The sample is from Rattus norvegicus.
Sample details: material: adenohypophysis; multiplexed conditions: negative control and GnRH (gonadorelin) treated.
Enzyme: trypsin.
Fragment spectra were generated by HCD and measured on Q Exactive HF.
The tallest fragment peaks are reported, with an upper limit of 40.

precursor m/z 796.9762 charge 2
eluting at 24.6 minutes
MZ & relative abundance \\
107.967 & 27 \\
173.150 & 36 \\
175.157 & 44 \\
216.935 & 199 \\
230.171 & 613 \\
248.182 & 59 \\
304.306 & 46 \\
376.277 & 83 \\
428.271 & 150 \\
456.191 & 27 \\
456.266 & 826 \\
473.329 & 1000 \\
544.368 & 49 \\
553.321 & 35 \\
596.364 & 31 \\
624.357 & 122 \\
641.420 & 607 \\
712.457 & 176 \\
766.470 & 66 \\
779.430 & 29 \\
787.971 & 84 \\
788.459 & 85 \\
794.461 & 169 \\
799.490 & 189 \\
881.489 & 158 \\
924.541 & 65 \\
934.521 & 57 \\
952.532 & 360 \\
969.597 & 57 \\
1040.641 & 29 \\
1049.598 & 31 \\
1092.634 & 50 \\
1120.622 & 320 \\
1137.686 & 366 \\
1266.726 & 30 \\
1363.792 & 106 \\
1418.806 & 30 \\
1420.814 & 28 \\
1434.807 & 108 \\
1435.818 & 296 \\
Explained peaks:
376.28: y1
473.33: y2
544.37: y3
641.42: y4
712.46: y5
799.49: y6
794.46: b5
881.49: b6
952.53: b7
1120.62: b9
934.52: b7-H2O
766.47: a5
924.54: a7
1092.63: a9
787.97: precursor-H2O++
788.46: precursor-NH3++
230.17: intact tag
Best candidate: [+42.0106]-PEPAK[+229.1629]SAPAPK[+229.1629] [very high]
Molecular formula: C67[13C]8H123N15[15N]2O20
Mass error: +2.5 ppm
Share of listed intensity explained: 60%
Cleavages seen: 6 of 10
Observed mass: 1591.938 Da